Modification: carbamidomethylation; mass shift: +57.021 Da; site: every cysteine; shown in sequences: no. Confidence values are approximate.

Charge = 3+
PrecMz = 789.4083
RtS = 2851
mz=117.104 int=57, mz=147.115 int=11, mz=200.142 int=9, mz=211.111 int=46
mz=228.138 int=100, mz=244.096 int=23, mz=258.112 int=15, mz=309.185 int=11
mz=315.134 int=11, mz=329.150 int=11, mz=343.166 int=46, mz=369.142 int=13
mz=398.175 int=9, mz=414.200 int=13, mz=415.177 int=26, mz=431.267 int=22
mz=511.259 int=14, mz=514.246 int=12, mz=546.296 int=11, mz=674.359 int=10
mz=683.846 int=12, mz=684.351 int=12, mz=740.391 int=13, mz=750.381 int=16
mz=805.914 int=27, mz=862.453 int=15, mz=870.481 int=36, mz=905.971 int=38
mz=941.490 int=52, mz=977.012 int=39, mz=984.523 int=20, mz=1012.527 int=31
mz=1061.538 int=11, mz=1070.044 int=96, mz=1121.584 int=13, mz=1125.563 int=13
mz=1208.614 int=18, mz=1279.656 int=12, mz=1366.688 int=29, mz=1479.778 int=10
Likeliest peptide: VQDAAASIMISASHNPVQDNGIK, probability 0.99
Chemical formula: C99H164N30O35S; Theoretical neutral mass: 2365.1696 Da; Cleavages seen: 18 of 22; Taxon: Brochothrix thermosphacta; Residues the ladder does not order: V1-Q2, P16-V17, N20-I22
Peaks accounted for:
* 147.115 = y1
* 200.142 = a2
* 211.111 = b2-NH3
* 228.138 = b2
* 244.096 = int QD
* 258.112 = int DAA
* 315.134 = int QDA
* 329.150 = int DAAA
* 343.166 = b3
* 414.200 = b4
* 431.267 = y4
* 546.296 = y5
* 674.359 = y6
* 683.846 = y13²⁺
* 684.351 = y13²⁺ M+1
* 740.391 = y14²⁺
* 805.914 = y15²⁺
* 862.453 = y16²⁺
* 870.481 = y8
* 905.971 = y17²⁺
* 941.490 = y18²⁺
* 977.012 = y19²⁺
* 984.523 = y9
* 1012.527 = y20²⁺
* 1061.538 = y21-NH3²⁺
* 1070.044 = y21²⁺
* 1121.584 = y10
* 1125.563 = y22-NH3²⁺
* 1208.614 = y11
* 1279.656 = y12
* 1366.688 = y13
* 1479.778 = y14

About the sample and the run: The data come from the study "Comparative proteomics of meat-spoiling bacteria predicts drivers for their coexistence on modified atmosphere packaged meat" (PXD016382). Sample details: material: bacterial cells; medium: meat simulation medium; time: exponential growth phase. The proteins were cleaved with trypsin. Peptides were fragmented with HCD and the spectra were recorded on Q Exactive HF-X.